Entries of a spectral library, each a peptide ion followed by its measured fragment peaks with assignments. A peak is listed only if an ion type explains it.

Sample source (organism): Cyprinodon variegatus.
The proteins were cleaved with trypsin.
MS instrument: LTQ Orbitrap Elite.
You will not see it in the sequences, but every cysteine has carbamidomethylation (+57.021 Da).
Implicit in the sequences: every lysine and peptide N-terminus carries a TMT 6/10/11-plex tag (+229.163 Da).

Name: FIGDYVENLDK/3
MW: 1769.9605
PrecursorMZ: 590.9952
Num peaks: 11
102.055 5 imm E
136.076 27 imm Y
230.170 25 tag ion
376.276 18 y1
377.240 10 b1
491.302 31 y2
604.386 10 y3
662.371 100 b4
718.435 10 y4
797.438 18 a5
825.431 27 b5
Probability: 0.99